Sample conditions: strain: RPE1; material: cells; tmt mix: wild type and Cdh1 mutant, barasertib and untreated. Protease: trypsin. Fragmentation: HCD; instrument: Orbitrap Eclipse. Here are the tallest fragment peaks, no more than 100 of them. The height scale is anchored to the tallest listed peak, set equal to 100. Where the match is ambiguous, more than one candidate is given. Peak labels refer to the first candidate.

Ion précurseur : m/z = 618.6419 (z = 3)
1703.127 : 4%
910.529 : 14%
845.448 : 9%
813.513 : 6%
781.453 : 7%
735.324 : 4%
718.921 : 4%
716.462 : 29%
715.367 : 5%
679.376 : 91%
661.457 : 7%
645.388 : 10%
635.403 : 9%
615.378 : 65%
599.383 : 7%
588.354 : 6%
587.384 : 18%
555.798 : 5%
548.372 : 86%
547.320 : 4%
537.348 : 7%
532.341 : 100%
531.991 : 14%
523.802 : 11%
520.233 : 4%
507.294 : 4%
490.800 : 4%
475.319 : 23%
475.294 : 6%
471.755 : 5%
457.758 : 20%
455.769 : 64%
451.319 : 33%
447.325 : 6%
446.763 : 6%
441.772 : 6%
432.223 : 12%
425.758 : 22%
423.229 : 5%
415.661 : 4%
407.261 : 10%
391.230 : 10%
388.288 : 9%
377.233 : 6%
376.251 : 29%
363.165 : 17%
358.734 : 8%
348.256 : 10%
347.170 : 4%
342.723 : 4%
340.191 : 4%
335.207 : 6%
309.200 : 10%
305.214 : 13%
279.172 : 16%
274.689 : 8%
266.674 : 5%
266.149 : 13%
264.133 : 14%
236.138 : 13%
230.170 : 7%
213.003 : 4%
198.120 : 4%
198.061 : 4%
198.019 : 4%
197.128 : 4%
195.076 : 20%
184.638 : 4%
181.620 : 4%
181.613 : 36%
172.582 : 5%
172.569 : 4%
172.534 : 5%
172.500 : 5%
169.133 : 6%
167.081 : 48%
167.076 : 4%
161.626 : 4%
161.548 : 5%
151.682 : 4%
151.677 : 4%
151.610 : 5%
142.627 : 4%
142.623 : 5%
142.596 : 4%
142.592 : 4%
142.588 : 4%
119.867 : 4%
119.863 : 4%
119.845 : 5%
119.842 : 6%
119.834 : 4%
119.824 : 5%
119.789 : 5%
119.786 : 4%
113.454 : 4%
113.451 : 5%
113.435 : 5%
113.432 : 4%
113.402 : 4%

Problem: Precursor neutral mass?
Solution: With 1.00728 as the proton mass, (m/z − 1.00728) × 3 = 1852.904 Da.

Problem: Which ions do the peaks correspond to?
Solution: 451.319 [y1 +K[+304.2071]], 548.372 [y2 +P], 274.689 [y2²⁺], 715.367 [y3 +S[+79.9663]], 376.251 [b1 +[+304.2071]-A], 475.319 [b2 +V], 532.341 [b3 +G], 679.376 [b4 +M[+15.9949]], 309.200 [y3-H3PO4²⁺], 716.462 [y4-H3PO4], 358.734 [y4-H3PO4²⁺], 813.513 [y5-H3PO4], 407.261 [y5-H3PO4²⁺], 615.378 [b4-CH4SO], 845.448 [b6-H3PO4], 348.256 [a1], 447.325 [a2], 305.214 [whole tag]

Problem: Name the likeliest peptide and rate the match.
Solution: [+304.2071]-AVGM[+15.9949]PS[+79.9663]PVS[+79.9663]PK[+304.2071]
Confidence: 99%

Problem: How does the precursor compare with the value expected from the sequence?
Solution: Theory gives m/z 618.6425; the error is then -1.0 ppm.

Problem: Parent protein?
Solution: AF4/FMR2 family member 4 (AFF4, Q9UHB7), residues 1050 to 1060.

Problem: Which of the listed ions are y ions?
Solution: y1, y2 and y3.

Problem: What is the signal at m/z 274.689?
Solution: It is y2²⁺ at m/z 274.689: the last 2 residues (PK), charge 2+.